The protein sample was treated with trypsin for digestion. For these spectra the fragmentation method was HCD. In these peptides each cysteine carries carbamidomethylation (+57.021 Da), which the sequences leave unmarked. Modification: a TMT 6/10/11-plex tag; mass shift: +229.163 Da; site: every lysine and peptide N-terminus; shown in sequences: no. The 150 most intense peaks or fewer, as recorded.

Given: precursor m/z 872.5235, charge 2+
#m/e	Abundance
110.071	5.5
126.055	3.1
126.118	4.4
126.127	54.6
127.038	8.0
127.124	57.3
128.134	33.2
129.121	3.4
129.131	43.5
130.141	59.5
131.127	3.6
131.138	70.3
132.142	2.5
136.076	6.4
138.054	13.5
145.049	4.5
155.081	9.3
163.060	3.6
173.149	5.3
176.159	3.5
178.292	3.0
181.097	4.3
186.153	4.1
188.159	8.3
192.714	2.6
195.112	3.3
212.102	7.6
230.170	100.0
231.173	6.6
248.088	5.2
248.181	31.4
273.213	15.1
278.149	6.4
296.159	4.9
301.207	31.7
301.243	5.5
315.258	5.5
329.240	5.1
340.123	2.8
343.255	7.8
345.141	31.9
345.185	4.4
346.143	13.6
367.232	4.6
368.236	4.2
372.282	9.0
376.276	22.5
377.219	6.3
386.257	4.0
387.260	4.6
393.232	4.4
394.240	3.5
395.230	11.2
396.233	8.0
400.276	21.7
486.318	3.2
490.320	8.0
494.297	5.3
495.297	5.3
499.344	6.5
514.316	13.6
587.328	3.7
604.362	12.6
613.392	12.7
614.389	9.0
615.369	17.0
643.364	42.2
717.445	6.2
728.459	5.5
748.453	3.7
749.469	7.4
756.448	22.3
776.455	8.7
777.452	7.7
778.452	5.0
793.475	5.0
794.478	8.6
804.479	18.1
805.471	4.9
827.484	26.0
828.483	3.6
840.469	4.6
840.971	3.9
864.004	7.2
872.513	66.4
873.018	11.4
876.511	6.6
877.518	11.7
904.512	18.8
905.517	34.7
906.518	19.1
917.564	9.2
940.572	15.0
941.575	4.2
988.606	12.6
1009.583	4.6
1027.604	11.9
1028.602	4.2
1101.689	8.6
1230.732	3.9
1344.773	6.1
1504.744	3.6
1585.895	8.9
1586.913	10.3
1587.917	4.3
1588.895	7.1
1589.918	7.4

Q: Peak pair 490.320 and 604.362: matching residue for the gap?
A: Gap: 114.042 | Match: asparagine (N) | Residue mass: 114.043

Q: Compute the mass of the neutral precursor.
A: 1743.032 Da, found by subtracting 1.00728 from the m/z and multiplying the difference by 2.

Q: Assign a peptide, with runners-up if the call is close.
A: AVNEIALSLNNK
Match confidence: confident

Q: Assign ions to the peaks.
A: {"376.276": "y1 +K", "490.320": "y2 +N", "604.362": "y3 +N", "717.445": "y4 +L", "804.479": "y5 +S", "917.564": "y6 +L", "988.606": "y7 +A", "1101.689": "y8 +I", "1230.732": "y9 +E", "1344.773": "y10 +N", "301.207": "b1 +A", "400.276": "b2 +V", "514.316": "b3 +N", "643.364": "b4 +E", "756.448": "b5 +I", "827.484": "b6 +A", "940.572": "b7 +L", "1027.604": "b8 +S", "587.328": "y3-NH3", "1009.583": "b8-H2O", "273.213": "a1", "372.282": "a2", "486.318": "a3", "615.369": "a4", "864.004": "precursor-NH3++", "230.170": "intact tag", "126.118": "tag reporter", "126.127": "tag reporter", "127.124": "tag reporter", "128.134": "tag reporter", "129.131": "tag reporter", "130.141": "tag reporter", "131.138": "tag reporter", "132.142": "tag reporter isotope", "231.173": "intact tag isotope", "828.483": "b6 isotope", "941.575": "b7 isotope", "1028.602": "b8 isotope"}

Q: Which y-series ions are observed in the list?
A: y1, y2, y3, y4, y5, y6, y7, y8, y9 and y10.

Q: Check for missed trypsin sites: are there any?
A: None present.

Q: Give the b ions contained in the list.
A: b1, b2, b3, b4, b5, b6, b7 and b8.

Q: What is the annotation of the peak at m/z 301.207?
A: The peak at m/z 301.207 belongs to b1, i.e. the first residue (A), charge 1+.